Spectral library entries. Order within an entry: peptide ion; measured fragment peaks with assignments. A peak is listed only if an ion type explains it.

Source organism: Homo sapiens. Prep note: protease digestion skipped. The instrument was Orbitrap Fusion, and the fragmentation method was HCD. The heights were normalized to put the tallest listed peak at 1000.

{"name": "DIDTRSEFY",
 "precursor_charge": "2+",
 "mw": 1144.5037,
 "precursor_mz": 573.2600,
 "peaks": [[84.044,84,"imm. E-18"],[86.096,687,"imm. L/I"],[102.055,45,"imm. E"],[120.081,339,"imm. F"],[136.076,271,"imm. Y"],[182.081,411,"y1"],[201.124,979,"a2"],[217.082,55,"int DT"],[229.118,214,"b2"],[329.150,154,"y2"],[344.146,50,"b3"],[474.231,69,"int TRSE"],[482.721,74,"b8^2"],[564.254,137,"prec-18^2"],[601.294,46,"b5"],[789.370,92,"a7"],[802.372,222,"y6"],[817.367,432,"b7"],[917.398,1000,"y7"],[936.440,71,"a8"],[964.435,535,"b8"]]}
Assignment confidence: 99%

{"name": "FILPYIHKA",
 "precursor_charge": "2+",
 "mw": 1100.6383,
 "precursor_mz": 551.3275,
 "peaks": [[84.081,121,"imm. K-17"],[86.097,723,"imm. L/I"],[110.072,349,"imm. H"],[120.082,766,"imm. F"],[136.077,268,"imm. Y"],[183.151,26,"int LP-28"],[201.125,52,"y2-17"],[211.146,41,"int LP"],[218.152,122,"y2"],[223.157,49,"int IH-28"],[233.130,117,"int PY-28"],[233.167,1000,"a2"],[249.162,152,"int YI-28"],[251.152,89,"int IH"],[261.126,159,"int PY"],[261.162,644,"b2"],[266.163,256,"int HK"],[277.157,91,"int YI"],[355.212,237,"y3"],[364.711,149,"y6^2"],[374.211,92,"int LPY"],[374.247,112,"b3"],[379.248,32,"int IHK"],[414.217,48,"int YIH"],[421.254,194,"y7^2"],[468.297,71,"y4"],[511.271,133,"int PYIH"],[542.317,26,"int YIHK"],[631.362,68,"y5"],[639.367,163,"int PYIHK"],[728.415,783,"y6"],[841.501,411,"y7"],[884.512,28,"b7"]]}
Assignment confidence: 99%